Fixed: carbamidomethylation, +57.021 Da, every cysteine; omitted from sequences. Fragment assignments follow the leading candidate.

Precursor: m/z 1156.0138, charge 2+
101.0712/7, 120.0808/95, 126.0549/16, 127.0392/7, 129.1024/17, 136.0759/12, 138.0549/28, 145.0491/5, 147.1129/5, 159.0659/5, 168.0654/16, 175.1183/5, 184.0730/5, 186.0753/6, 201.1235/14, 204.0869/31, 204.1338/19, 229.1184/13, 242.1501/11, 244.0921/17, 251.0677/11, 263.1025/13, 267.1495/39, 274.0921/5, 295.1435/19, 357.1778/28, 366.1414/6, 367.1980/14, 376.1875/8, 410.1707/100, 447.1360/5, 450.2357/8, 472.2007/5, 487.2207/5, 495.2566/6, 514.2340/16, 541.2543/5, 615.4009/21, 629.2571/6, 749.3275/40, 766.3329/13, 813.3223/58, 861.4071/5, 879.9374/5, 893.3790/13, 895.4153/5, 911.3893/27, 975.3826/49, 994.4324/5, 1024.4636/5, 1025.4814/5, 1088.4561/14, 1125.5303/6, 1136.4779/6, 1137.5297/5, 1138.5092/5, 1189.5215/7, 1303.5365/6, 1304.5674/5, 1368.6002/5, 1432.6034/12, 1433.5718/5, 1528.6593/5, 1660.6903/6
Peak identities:
147.1129  y1 +K
204.1338  y2 +G
367.1980  y3 +Y
514.2340  y4 +M(+15.99)
629.2571  y5 +D
975.3826  y8 +GSW(+15.99)
1088.4561  y9 +I
1189.5215  y10 +T
1303.5365  y11 +N
1432.6034  y12 +E
1660.6903  y14 +DL
295.1435  b2 +FF
410.1707  b3 +D
766.3329  b6 +LQD
129.1024  y1-H2O
450.2357  y4-CH4SO
813.3223  y6-H2O
911.3893  y8-CH4SO
1368.6002  y12-CH4SO
1528.6593  y13-NH3
749.3275  b6-NH3
861.4071  b7-H2O
267.1495  a2
201.1235  int(DL-CO)
229.1184  int(DL)
242.1501  int(LQ)
244.0921  int(QD)
263.1025  int(FD)
357.1778  int(DLQ)
376.1875  int(FDL)
472.2007  int(DLQD)
101.0712  Q immonium
120.0808  F immonium
136.0759  Y immonium
Best hit: FFDLQDLENTIGSW(+15.99)DM(+15.99)YGK
Estimated probability: 70%

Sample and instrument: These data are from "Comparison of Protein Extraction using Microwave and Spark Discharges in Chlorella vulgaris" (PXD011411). In terms of species, the sample is from Chlorella vulgaris. Sample details: material: whole cells; treatment: spark discharge; extract: pellet; time: directly processed. enzyme=trypsin. Fragment spectra were generated by HCD and measured on Q Exactive.